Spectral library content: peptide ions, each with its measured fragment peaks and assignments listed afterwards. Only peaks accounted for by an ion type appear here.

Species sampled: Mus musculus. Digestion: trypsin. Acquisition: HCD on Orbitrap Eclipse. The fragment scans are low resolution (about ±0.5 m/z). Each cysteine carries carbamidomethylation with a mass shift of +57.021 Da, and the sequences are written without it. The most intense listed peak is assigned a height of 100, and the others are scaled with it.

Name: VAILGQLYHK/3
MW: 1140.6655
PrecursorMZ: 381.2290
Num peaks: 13
199.2 37 b4²⁺
266.2 29 b3-H2O or y2-H2O
284.2 64 y2 or b3
373.3 15 y6²⁺
429.6 53 y7²⁺ or b8²⁺
447.2 25 y3
448.2 8 y3 iso1
542.3 10 y4-H2O
560.3 19 y4
688.3 8 y5
745.4 100 y6
746.4 16 y6 iso1
858.5 82 y7 or b8
Confidence in the match: confident, 99%

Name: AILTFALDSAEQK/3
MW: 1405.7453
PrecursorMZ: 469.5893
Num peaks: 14
185.1 19 b2
257.2 15 y2-H2O
275.2 18 y2
298.2 18 b3
339.2 12 y6²⁺
386.2 11 y3-H2O
395.9 12 y7²⁺
404.3 21 y3
475.3 31 y4
677.3 100 y6
678.2 17 y6 iso1
712.4 14 b7-H2O
790.5 42 y7
861.5 13 y8
Confidence in the match: confident, 99%